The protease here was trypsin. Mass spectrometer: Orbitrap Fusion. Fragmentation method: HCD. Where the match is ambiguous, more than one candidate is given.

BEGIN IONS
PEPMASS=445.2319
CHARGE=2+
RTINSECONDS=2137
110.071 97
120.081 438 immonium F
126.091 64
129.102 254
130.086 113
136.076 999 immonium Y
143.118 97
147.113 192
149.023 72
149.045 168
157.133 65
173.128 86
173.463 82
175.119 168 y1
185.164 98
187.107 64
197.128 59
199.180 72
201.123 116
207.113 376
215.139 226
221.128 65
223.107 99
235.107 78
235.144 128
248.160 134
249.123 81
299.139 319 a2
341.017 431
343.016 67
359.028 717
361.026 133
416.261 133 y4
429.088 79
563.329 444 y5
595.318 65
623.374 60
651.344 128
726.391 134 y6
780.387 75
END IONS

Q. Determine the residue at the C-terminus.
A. Arginine, written R.

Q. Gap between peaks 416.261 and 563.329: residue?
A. The distance between the peaks is 147.068, which fits the residue mass of phenylalanine (F), 147.068.

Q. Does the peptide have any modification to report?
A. No, none.

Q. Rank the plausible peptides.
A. {"YYFAGIR": "very likely, 95%"}

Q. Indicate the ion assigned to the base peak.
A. That's immonium Y at m/z 136.076, in other words the immonium ion of tyrosine.

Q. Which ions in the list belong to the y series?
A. y1, y4, y5 and y6.

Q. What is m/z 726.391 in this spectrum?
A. At m/z 726.391: y6, corresponding to the last 6 residues (YFAGIR), charge 1+.